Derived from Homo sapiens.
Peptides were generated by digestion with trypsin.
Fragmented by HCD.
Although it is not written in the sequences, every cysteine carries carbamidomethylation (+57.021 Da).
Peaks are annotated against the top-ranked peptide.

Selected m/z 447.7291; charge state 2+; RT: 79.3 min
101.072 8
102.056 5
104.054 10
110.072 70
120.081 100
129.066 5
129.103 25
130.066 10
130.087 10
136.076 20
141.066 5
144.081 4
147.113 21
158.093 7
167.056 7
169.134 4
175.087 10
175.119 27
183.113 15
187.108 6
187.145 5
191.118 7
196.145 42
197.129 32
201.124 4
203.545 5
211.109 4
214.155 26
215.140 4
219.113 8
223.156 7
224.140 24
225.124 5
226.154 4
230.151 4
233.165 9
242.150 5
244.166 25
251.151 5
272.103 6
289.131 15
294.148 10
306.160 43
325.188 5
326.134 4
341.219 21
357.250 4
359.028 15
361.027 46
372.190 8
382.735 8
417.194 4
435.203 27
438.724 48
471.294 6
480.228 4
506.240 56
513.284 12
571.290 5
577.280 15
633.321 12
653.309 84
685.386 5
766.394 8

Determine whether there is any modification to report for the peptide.
No, none to report.

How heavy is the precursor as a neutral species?
Take the m/z, subtract 1.00728, multiply what remains by 2, and you get 893.444 Da.

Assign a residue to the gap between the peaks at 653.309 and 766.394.
The peaks are 113.085 apart, matching leucine or isoleucine (L/I) with residue mass 113.084.

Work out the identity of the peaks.
175.12 -> y1+ | 306.16 -> y2+ | 435.20 -> y3+ | 506.24 -> y4+ | 653.31 -> y5+ | 766.39 -> y6+ | 242.15 -> b2+ | 158.09 -> y1-NH3+ | 289.13 -> y2-NH3+ | 417.19 -> y3-H2O+ | 224.14 -> b2-H2O+ | 225.12 -> b2-NH3+ | 372.19 -> b3-NH3+ | 571.29 -> b5-H2O+ | 101.07 -> a1+ | 214.16 -> a2+ | 438.72 -> precursor-H2O++ | 191.12 -> int(FA-CO) | 219.11 -> int(FA) | 102.06 -> imm(E) | 104.05 -> imm(M) | 120.08 -> imm(F)

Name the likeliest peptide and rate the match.
* QLFAEMR (99%)

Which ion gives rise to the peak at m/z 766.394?
Ion y6+ is the peak at m/z 766.394: the last 6 residues (LFAEMR), charge 1+.

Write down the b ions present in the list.
b2.